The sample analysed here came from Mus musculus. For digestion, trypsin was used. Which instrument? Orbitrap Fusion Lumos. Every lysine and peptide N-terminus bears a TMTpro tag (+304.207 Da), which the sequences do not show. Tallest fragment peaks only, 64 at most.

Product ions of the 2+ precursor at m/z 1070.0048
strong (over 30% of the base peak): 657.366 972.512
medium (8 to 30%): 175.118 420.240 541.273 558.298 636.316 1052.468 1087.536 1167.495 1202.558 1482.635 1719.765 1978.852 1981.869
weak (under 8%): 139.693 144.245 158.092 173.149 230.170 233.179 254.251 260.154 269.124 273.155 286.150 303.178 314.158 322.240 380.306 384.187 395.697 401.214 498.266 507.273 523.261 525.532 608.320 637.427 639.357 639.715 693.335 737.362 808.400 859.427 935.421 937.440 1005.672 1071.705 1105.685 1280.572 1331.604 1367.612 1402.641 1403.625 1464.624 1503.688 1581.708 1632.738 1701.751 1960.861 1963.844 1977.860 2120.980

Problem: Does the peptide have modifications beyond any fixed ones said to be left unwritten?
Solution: No.

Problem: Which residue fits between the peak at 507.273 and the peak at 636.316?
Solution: Measured gap 129.043 versus residue mass 129.043: a match to glutamate (E).

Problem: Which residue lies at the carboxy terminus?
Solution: R, arginine.

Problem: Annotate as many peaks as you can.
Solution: 175.12: y1 +R, 303.18: y2 +Q, 558.30: y5 +PGT, 657.37: y6 +V, 859.43: y8 +SD, 972.51: y9 +I, 1087.54: y10 +D, 1202.56: y11 +D, 1331.60: y12 +E, 1402.64: y13 +A, 1503.69: y14 +T, 1632.74: y15 +E, 1719.77: y16 +S, 420.24: b1 +D, 507.27: b2 +S, 636.32: b3 +E, 737.36: b4 +T, 808.40: b5 +A, 937.44: b6 +E, 1052.47: b7 +D, 1167.50: b8 +D, 1280.57: b9 +I, 1367.61: b10 +S, 1482.64: b11 +D, 1581.71: b12 +V, 158.09: y1-NH3, 286.15: y2-NH3, 541.27: y5-NH3, 639.36: y6-H2O, 1701.75: y16-H2O, 1464.62: b11-H2O, 608.32: a3, 384.19: int. PGTQ

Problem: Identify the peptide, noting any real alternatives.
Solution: DSETAEDDISDVPGTQR [99%]

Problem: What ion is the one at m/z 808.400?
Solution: m/z 808.400 is assigned as b5, that is, the first 5 residues (DSETA), charge 1+.

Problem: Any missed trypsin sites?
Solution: No missed sites.

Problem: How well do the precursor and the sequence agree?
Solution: The calculated m/z comes out at 1070.0041, for an error of +0.7 ppm.

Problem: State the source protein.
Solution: Striated muscle-specific serine/threonine-protein kinase (Speg, Q62407), residues 132 to 148.